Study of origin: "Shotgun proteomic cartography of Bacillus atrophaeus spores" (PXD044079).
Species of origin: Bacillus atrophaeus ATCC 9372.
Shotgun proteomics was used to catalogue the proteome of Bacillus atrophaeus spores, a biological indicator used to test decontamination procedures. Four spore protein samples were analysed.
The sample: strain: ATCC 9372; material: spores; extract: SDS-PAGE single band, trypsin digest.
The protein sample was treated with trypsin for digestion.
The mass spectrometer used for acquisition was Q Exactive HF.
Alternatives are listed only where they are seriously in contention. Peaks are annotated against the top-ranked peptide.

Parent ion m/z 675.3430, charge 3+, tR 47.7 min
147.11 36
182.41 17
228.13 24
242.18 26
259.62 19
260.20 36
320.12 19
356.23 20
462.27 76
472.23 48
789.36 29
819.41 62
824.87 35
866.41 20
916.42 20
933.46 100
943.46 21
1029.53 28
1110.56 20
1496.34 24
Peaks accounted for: 147.11 y1, 228.13 int. NI, 242.18 b2, 260.20 y2, 356.23 b3, 819.41 y7, 916.42 y8-17, 933.46 y8, 1029.53 y9-17
Candidate: LKNINM[Oxidation]TM[Oxidation]INNTNTELK, 90%
Modified residues: oxidation on M6 and oxidation on M8; Molecular formula: C83H146N24O30S2; Matched intensity: 52%; Bonds covered: 6 of 16; Protein: Oligopeptide ABC transporter (Binding lipoprotein) (BATR1942_03350, A0ABM5LUU7); Species: Bacillus atrophaeus; Observed mass: 2023.007 Da; Stretches of unproven order: L1-K2, I4-I9, N11-E15